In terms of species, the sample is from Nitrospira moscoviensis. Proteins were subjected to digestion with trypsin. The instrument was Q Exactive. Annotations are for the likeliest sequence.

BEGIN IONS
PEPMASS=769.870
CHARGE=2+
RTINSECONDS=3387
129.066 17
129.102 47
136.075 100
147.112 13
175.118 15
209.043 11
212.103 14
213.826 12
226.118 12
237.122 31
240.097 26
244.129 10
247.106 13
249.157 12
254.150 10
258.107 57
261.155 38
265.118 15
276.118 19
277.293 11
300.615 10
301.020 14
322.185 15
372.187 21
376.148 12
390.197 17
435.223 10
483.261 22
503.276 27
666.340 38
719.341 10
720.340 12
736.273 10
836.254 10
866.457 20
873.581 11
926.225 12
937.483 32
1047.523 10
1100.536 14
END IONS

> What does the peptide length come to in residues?
It contains 13 residues.

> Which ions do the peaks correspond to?
147.11 [y1 +K], 261.16 [y2 +N], 390.20 [y3 +E], 503.28 [y4 +L], 666.34 [y5 +Y], 866.46 [y7 +TV], 937.48 [y8 +A], 276.12 [b3 +SST], 129.10 [y1-H2O], 244.13 [y2-NH3], 372.19 [y3-H2O], 258.11 [b3-H2O], 237.12 [int. TY-CO], 247.11 [int. TY-H2O], 265.12 [int. TY], 435.22 [int. YATV], 136.08 [Imm-Y]

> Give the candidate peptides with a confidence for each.
SSTYYATVYLENK
Estimated confidence: confident, 99%

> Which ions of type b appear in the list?
b3.

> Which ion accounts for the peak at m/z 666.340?
For m/z 666.340, the assignment is y5: the last 5 residues (YLENK), charge 1+.